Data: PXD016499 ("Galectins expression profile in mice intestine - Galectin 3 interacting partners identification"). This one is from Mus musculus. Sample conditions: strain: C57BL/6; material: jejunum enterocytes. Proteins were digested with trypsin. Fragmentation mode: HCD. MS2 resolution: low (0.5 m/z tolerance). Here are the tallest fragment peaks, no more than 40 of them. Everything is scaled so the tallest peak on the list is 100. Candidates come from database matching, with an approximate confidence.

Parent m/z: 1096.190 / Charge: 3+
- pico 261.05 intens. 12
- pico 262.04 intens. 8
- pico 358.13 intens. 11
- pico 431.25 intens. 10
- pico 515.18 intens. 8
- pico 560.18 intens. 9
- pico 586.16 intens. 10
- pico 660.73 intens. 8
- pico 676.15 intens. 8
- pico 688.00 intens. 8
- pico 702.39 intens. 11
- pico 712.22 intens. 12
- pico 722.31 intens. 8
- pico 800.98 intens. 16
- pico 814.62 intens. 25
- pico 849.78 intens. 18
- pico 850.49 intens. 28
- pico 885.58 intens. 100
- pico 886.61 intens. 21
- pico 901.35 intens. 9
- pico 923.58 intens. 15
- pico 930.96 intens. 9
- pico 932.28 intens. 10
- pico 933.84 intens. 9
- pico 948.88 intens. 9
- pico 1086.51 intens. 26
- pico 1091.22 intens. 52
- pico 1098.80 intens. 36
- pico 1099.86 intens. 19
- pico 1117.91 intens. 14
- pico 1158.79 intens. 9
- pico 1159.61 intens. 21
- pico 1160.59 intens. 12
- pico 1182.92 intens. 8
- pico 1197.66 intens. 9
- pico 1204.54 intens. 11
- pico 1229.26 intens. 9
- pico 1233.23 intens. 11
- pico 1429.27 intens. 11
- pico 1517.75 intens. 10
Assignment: GRTASIDSNQEPYAHAAPESIPATFEDAVNK [0.90]
Modified residues: none
Chemical formula: C141H216N40O51
Calculated monoisotopic mass: 3285.5538 Da
Matched intensity: 59%
Cleavages seen: 12 of 30
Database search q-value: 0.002
Protein: NAD-dependent malic enzyme, mitochondrial (Me2, Q99KE1)
Protein's organism: Mus musculus
Neutral mass: 3285.548 Da
Peak assignments:
* 885.58 = b17++
* 1091.22 = y10
* 1098.80 = b21++
* 814.62 = b15++
* 1159.61 = b11
* 849.78 = b16++
* 923.58 = y8
* 1160.59 = b11 M+1
* 261.05 = y2
* 358.13 = a4
* 1204.54 = y11
* 1233.23 = b24++
* 586.16 = b6
* 1517.75 = y14
* 431.25 = y4
* 901.35 = y25+++
* 933.84 = b18++
* 1182.92 = b23++